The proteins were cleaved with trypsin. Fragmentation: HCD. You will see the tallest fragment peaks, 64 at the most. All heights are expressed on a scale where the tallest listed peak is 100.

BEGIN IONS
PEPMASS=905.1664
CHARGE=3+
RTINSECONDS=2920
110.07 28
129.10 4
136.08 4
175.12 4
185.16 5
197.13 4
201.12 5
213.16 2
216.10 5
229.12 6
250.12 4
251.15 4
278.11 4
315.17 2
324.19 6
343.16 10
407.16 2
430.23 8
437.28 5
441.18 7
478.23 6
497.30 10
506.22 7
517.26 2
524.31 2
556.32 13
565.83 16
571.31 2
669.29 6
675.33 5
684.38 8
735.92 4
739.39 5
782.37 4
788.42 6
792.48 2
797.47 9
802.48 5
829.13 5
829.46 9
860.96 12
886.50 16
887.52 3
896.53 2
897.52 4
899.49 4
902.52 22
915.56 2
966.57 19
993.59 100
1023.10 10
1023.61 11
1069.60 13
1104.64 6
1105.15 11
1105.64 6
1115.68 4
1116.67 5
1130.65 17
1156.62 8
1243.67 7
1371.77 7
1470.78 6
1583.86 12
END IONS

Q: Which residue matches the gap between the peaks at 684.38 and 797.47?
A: It works out to 113.09, which fits leucine or isoleucine (L/I) (residue mass 113.08).

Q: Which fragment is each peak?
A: {"y_1 +R": 175.12, "y_5": 556.32, "y_6 +Q": 684.38, "y_7 +I": 797.47, "y_8 +V": 896.53, "y_9 +P": 993.59, "y_9++": 497.30, "y_10 +H": 1130.65, "y_10++": 565.83, "y_15++": 792.48, "y_17++ +GY": 902.52, "y_18++ +K": 966.57, "y_19++ +L": 1023.10, "y_20++ +Y": 1104.64, "y_22+++ +NY": 829.13, "b_2 +VE": 229.12, "b_3 +N": 343.16, "b_4 +Y": 506.22, "b_5 +Y": 669.29, "b_6 +L": 782.37, "b_13": 1470.78, "b_14 +I": 1583.86, "b_15++ +H": 860.96, "a_2": 201.12, "a_3": 315.17, "a_4": 478.23, "prec-NH3+++": 899.49, "internal IV-CO": 185.16, "internal PV": 197.13, "internal IV": 213.16, "internal NY-CO": 250.12, "internal IH": 251.15, "internal NY": 278.11, "internal ENY": 407.16, "internal NYY": 441.18, "immonium H": 110.07, "immonium Y": 136.08, "y_22+++ iso1": 829.46}

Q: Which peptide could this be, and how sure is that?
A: VENYYLKGYIVGAIHPVIQPVGQR
Confidence: 99%